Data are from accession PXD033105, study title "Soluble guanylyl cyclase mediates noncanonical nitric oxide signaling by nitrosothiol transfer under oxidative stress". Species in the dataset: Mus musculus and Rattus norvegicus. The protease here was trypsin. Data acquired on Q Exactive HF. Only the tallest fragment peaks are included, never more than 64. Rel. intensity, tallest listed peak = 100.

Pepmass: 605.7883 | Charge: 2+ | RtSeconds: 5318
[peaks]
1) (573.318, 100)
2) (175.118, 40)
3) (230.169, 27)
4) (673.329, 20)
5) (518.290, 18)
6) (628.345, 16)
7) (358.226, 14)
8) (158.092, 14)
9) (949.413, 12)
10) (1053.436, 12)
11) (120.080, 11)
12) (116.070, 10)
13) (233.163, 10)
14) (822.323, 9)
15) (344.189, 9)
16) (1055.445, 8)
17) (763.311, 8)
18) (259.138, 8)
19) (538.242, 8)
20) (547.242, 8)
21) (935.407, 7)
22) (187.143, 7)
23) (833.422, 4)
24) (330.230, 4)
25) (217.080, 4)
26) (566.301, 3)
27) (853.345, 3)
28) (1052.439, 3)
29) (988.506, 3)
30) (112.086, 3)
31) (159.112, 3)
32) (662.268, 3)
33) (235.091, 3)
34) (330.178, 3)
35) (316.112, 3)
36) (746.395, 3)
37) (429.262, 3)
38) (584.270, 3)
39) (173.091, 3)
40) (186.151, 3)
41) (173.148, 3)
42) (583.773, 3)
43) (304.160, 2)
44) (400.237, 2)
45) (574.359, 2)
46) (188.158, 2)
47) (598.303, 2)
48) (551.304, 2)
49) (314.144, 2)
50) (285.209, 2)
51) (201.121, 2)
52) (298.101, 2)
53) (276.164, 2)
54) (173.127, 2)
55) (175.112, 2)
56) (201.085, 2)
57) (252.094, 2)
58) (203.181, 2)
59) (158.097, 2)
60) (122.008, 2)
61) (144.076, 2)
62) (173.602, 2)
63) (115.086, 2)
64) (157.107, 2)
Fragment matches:
* 175.118 = y1+
* 276.164 = y2+
* 538.242 = y4+
* 853.345 = y7+
* 358.226 = b1+
* 429.262 = b2+
* 673.329 = b4+
* 822.323 = b5+
* 935.407 = b6+
* 157.107 = y1-H2O+
* 158.092 = y1-NH3+
* 259.138 = y2-NH3+
* 330.230 = a1+
* 298.101 = int. AED-H2O
* 316.112 = int. AED
* 112.086 = imm(R-NH3)
* 230.169 = tag ion
Peptide matches:
1. [TMT6plex]-QAEDC[Methylthio]ITR (firm)
Mods: a TMT 6/10/11-plex tag on the N-terminus and methylthio (MMTS) blocking on C5
Elemental formula: C45[13C]4H84N13[15N]O17S2
Theoretical neutral mass: 1209.5685 Da
Error: -5.3 ppm
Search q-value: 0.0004
Species: Rattus norvegicus
Neutral mass: 1209.562 Da
Order not shown by the fragments: E3-D4